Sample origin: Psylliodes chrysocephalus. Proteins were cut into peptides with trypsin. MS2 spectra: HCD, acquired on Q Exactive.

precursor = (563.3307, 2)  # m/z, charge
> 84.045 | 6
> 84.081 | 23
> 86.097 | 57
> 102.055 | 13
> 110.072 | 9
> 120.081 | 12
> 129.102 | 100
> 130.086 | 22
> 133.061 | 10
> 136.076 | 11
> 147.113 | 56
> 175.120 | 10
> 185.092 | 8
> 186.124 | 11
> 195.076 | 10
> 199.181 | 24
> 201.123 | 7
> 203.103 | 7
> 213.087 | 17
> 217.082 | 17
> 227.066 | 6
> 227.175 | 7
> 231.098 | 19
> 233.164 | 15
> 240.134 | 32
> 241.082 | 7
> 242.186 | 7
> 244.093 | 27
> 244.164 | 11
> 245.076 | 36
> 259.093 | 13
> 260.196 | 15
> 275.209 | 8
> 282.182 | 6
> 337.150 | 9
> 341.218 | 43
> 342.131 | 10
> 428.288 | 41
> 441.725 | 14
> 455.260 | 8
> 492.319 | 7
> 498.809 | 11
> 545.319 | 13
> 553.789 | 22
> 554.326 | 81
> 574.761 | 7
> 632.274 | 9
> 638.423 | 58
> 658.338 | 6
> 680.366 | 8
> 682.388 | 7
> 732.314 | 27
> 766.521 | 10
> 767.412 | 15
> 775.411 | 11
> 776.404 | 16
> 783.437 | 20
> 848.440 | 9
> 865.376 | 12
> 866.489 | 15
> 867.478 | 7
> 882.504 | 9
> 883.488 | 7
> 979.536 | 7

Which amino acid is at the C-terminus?
Lysine [K].

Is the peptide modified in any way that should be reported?
The answer is no.

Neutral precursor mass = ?
Neutral mass: 1124.647 Da; formula: (m/z − 1.00728) × 2.

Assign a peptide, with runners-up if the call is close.
ETEKPLPALK - almost certain, 99%

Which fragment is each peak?
84.045 → immonium E-H2O
84.081 → immonium K-NH3
86.097 → immonium L/I
102.055 → a1
129.102 → y1-H2O
130.086 → y1-NH3
147.113 → y1
203.103 → a2
213.087 → b2-H2O
231.098 → b2
242.186 → y2-H2O
260.196 → y2
282.182 → int(LPA)
342.131 → b3-H2O
428.288 → y4
492.319 → int(PLPAL)
498.809 → y9 2+
554.326 → prec-H2O 2+
638.423 → y6
680.366 → b6-H2O
766.521 → y7

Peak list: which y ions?
y1, y2, y4, y6, y7 and y9.

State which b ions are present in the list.
b2.

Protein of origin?
non-specific serine/threonine protein kinase (PSYICH_LOCUS4557, A0A9P0CR31), residues 1587 to 1596.

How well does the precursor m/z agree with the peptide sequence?
Error in ppm: +2.4 (calculated m/z 563.3293).